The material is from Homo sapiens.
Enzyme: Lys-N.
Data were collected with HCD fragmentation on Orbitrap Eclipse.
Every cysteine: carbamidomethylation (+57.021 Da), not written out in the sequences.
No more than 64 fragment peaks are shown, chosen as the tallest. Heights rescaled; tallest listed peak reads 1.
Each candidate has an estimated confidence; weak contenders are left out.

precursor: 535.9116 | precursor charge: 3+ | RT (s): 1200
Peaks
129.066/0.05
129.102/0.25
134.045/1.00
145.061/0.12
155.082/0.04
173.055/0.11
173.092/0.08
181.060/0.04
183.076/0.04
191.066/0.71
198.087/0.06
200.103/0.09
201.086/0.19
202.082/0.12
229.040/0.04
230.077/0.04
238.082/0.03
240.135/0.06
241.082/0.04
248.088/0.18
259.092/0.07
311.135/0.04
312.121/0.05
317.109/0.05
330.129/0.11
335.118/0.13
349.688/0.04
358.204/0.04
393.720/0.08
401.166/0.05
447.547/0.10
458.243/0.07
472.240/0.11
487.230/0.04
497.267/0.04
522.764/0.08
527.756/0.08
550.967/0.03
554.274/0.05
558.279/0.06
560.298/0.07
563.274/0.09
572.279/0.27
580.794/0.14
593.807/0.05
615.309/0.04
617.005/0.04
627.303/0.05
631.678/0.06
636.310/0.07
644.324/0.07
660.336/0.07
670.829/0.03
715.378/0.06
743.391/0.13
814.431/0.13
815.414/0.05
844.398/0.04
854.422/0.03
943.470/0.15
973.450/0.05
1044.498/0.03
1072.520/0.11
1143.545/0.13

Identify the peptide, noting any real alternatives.
KEKEEVAEEAQSGGD, confident

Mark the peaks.
y1+: 134.045
y2+: 191.066
y3+: 248.088
y4+: 335.118
b5+: 644.324
b6+: 743.391
b7+: 814.431
b8+: 943.470
b8++: 472.240
b9+: 1072.520
b10+: 1143.545
b10++: 572.279
b11++: 636.310
y2-H2O+: 173.055
y3-H2O+: 230.077
y4-H2O+: 317.109
b2-H2O+: 240.135
b4-H2O+: 497.267
b5-NH3+: 627.303
b9-H2O++: 527.756
b10-H2O++: 563.274
internal SG: 145.061
internal AE-CO: 173.092
internal AE-H2O: 183.076
internal AQ: 200.103
internal AE: 201.086
internal SGG: 202.082
internal EE-H2O: 241.082
internal EE: 259.092
internal AEE-H2O: 312.121
internal AEE: 330.129
internal AEEA: 401.166

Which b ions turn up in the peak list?
b5, b6, b7, b8, b9, b10 and b11.

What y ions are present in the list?
y1, y2, y3 and y4.

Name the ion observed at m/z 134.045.
That's y1+ at m/z 134.045, in other words the last residue (D), charge 1+.